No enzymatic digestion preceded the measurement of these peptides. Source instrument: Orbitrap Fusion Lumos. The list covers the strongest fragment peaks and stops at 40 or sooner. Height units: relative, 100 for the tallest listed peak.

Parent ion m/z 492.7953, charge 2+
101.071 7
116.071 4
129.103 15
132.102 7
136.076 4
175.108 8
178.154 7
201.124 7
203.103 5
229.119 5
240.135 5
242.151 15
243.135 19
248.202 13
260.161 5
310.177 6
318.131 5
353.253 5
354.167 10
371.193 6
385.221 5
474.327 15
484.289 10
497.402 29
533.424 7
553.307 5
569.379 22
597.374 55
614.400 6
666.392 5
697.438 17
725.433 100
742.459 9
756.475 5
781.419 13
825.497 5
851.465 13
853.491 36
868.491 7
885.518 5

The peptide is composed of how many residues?
A total of 8 residues.

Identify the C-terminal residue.
L/I, leucine or isoleucine.

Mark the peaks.
132.102,y1 +L
260.161,y2 +Q
756.475,y6
885.518,y7 +E
229.119,b2 +VE
385.221,b3 +R
484.289,b4 +V
597.374,b5 +I
725.433,b6 +Q
853.491,b7 +Q
242.151,y2-H2O
243.135,y2-NH3
371.193,y3-NH3
868.491,y7-NH3
201.124,a2
569.379,a5
697.438,a6
825.497,a7
101.071,imm Q

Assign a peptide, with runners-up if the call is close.
VERVIQQL
Est. probability: 0.99

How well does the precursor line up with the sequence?
The theoretical m/z is 492.7955, which gives an error of -0.3 ppm.

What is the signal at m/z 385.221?
The identity of the m/z 385.221 peak is b3: the first 3 residues (VER), charge 1+.